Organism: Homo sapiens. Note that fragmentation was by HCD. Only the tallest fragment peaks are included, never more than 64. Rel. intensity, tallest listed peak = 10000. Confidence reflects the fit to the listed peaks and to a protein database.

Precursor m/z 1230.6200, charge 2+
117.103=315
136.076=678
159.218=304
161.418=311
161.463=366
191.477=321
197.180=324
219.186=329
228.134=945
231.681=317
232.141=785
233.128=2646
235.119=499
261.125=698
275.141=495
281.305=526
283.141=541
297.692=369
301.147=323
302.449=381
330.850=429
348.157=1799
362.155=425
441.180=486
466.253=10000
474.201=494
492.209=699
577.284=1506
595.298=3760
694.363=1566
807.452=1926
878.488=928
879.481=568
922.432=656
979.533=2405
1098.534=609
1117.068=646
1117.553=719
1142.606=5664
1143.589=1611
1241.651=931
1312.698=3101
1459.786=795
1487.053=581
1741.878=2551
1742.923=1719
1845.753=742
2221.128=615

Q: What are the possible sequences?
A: {"VQPYSGSPANFAVYTALVEPHGR": "99%"}

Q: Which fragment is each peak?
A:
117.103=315 [none]
136.076=678 [Y immonium]
159.218=304 [none]
161.418=311 [none]
161.463=366 [none]
191.477=321 [none]
197.180=324 [none]
219.186=329 [none]
228.134=945 [b(2)+]
231.681=317 [none]
232.141=785 [y(2)+]
233.128=2646 [internal PY-CO]
235.119=499 [internal PH]
261.125=698 [internal PY]
275.141=495 [none]
281.305=526 [none]
283.141=541 [internal PAN]
297.692=369 [none]
301.147=323 [none]
302.449=381 [none]
330.850=429 [none]
348.157=1799 [internal PYS]
362.155=425 [none]
441.180=486 [none]
466.253=10000 [y(4)+]
474.201=494 [none]
492.209=699 [internal PYSGS]
577.284=1506 [y(5)-H2O+]
595.298=3760 [y(5)+]
694.363=1566 [y(6)+]
807.452=1926 [y(7)+]
878.488=928 [y(8)+]
879.481=568 [none]
922.432=656 [none]
979.533=2405 [y(9)+]
1098.534=609 [none]
1117.068=646 [y(21)++]
1117.553=719 [none]
1142.606=5664 [y(10)+]
1143.589=1611 [none]
1241.651=931 [y(11)+]
1312.698=3101 [y(12)+]
1459.786=795 [y(13)+]
1487.053=581 [none]
1741.878=2551 [y(16)+]
1742.923=1719 [none]
1845.753=742 [none]
2221.128=615 [none]

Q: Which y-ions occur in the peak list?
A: y2, y4, y5, y6, y7, y8, y9, y10, y11, y12, y13, y16 and y21.